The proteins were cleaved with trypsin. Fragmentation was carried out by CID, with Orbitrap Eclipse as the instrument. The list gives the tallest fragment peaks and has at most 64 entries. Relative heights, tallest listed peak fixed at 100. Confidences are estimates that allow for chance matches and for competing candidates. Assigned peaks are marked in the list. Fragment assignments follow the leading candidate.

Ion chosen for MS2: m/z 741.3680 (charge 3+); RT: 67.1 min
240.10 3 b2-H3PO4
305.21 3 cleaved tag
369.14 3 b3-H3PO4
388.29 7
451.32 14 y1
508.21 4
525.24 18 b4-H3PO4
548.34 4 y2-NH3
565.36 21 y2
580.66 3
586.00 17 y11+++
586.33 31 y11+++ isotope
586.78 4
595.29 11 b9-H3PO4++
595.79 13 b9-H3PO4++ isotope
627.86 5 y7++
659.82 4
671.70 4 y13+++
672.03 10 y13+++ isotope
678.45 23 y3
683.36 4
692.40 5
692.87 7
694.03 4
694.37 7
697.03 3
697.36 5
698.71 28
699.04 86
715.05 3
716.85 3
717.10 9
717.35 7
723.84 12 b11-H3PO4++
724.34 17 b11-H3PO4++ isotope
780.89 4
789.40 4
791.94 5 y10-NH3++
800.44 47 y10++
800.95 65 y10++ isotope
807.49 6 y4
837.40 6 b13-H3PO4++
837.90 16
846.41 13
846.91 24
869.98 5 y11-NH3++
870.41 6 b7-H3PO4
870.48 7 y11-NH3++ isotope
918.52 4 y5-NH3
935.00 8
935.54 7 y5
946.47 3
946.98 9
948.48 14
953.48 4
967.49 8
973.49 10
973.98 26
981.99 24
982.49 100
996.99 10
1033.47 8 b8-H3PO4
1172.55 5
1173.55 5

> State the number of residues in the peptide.
The peptide is 14 residues long.

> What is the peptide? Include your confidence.
[Acetyl]-S[Phospho]QERPTFYRQELNK[TMTpro]
Posterior probability: 0.99